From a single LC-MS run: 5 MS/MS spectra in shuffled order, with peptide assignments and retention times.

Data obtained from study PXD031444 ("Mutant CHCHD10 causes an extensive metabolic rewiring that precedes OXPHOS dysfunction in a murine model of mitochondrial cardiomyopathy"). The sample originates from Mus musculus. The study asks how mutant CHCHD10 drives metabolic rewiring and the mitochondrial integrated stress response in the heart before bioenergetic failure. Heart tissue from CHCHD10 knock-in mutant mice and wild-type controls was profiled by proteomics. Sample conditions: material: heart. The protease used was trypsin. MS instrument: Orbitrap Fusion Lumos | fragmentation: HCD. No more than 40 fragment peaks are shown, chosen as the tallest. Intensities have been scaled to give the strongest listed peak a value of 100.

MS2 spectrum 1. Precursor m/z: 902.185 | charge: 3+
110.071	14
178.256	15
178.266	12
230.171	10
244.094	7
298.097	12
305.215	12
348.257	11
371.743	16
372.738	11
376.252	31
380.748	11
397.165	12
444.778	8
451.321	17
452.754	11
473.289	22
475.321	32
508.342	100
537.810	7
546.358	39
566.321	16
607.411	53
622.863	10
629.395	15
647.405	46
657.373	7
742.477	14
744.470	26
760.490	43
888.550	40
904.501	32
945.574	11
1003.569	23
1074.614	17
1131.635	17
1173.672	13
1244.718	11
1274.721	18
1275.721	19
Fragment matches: y1+ (451.32), y2+ (508.34), y3+ (607.41), y4+ (744.47), y4++ (372.74), y5+ (904.50), y5++ (452.75), y6+ (1003.57), y8+ (1173.67), y9+ (1274.72), b1+ (376.25), b2+ (475.32), b3+ (546.36), b4+ (647.41), b5+ (760.49), b6+ (888.55), b7+ (945.57), b8+ (1074.61), b9+ (1131.64), b10+ (1244.72), b4-H2O+ (629.40), b5-H2O+ (742.48), a1+ (348.26), GEG internal (244.09), C[Carbamidomethyl]H internal (298.10), VC[Carbamidomethyl]H internal (397.17), imm. H (110.07), tag ion (305.22), y9+ 13C (1275.72)
Interpretation: [TMTpro]-AVATLQGEGLSVTGIVC[Carbamidomethyl]HVGK[TMTpro] - high
Elution time: 80.8 minutes

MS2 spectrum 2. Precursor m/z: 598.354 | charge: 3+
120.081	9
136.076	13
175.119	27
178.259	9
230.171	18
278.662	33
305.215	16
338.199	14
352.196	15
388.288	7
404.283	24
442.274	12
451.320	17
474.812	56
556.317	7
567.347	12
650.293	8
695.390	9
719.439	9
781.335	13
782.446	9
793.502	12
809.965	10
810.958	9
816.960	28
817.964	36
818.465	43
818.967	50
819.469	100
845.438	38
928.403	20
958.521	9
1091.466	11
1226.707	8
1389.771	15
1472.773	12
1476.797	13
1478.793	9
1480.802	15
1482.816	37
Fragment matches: y1+ (175.12), y5++ (474.81), y7+ (1226.71), y8+ (1389.77), y8++ (695.39), b1+ (404.28), b2+ (567.35), b4+ (845.44), b5+ (958.52), b8++ (809.97), y3-NH3+ (719.44), imm. Y (136.08), tag ion (305.22)
Interpretation: [TMTpro]-VYYDLVK[TMTpro]ER - high
Probably co-isolated: [TMTpro]-HNFYFMEMNTR/3 at m/z 598.62, with b2+ (556.32), y5+ (650.29), y6+ (781.34), y7+ (928.40), y8+ (1091.47)
Elution time: 57.0 minutes

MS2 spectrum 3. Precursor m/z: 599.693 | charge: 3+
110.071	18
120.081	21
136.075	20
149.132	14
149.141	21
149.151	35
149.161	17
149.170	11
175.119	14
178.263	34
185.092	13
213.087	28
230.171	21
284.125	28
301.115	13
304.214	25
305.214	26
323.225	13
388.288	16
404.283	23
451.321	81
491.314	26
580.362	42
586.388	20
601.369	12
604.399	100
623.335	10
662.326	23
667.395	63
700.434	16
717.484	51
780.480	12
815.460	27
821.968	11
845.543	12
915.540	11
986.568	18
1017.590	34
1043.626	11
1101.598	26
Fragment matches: y1+ (451.32), y2+ (580.36), y3+ (667.40), y4+ (780.48), b1+ (404.28), b2+ (491.31), b3+ (604.40), b4+ (717.48), b5+ (845.54), b7+ (1017.59), b3-H2O+ (586.39), QGD internal (301.12), tag ion (305.21)
Interpretation: [TMTpro]-VSLLQGDLSEK[TMTpro] - high
Elution time: 69.9 minutes

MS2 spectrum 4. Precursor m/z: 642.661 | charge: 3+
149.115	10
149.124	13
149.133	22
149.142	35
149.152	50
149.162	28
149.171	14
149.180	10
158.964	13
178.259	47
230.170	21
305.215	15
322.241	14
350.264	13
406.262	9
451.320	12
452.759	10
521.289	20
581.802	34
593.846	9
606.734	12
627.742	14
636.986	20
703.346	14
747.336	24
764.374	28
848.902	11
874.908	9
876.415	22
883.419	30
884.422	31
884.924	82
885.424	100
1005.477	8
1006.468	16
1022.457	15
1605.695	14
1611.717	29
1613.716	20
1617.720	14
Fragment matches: y1+ (451.32), y4++ (452.76), y6++ (581.80), y8++ (703.35), b1+ (406.26), b2+ (521.29), b4+ (764.37), b6+ (1022.46), precursor-NH3+++ (636.99), tag ion (305.22)
Interpretation: [TMTpro]-TDQDEEHC[Carbamidomethyl]RK[TMTpro] - high
Elution time: 9.8 minutes

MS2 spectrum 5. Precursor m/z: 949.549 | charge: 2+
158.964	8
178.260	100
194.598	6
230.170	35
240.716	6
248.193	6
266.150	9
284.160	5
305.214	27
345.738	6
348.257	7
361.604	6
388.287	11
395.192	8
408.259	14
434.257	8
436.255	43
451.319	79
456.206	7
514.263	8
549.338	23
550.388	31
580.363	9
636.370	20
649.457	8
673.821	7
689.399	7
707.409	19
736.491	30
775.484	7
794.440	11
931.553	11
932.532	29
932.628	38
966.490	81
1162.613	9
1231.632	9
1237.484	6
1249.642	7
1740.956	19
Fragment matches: y1+ (451.32), y2+ (550.39), y3+ (649.46), y4+ (736.49), b1+ (436.26), b2+ (549.34), b3+ (636.37), b4+ (707.41), b5+ (794.44), b7+ (966.49), b9+ (1162.61), b10+ (1249.64), b4-H2O+ (689.40), b10-H2O+ (1231.63), a1+ (408.26), PVS-H2O internal (266.15), PVS internal (284.16), tag ion (305.21)
Interpretation: [TMTpro]-MLSASGDPVSVVK[TMTpro] - high
Elution time: 65.5 minutes